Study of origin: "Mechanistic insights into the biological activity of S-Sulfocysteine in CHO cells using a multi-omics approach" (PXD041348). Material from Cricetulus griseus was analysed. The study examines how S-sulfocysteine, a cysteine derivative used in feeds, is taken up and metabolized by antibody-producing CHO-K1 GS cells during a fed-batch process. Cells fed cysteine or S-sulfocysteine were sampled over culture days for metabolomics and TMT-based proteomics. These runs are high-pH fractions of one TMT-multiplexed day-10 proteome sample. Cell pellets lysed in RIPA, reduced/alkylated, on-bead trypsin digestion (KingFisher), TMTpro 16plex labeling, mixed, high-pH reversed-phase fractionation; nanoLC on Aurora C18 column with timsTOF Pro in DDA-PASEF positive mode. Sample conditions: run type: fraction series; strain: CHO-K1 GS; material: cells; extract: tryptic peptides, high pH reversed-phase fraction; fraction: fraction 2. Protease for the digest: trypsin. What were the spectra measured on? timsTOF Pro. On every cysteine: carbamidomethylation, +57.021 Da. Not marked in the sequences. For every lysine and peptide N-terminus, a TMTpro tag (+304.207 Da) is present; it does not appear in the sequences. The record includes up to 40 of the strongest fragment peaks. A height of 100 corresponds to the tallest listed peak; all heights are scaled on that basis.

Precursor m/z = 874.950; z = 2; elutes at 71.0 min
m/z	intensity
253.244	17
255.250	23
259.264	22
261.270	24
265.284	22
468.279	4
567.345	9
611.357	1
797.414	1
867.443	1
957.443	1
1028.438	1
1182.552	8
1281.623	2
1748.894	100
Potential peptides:
1) YVPQCGECK (0.90)
Formula: C63[13C]14H123N15[15N]4O22S2 | Calculated monoisotopic mass: 1747.8883 Da | Intensity explained: 53% | Cleavages seen: 4 of 8 | Order taken from the database: P3-Q4, G6-K9
Assigned peaks:
b1: 468.279
b2: 567.345
y4: 797.414
y5: 957.443
y7: 1182.552
y8: 1281.623
p: 1748.894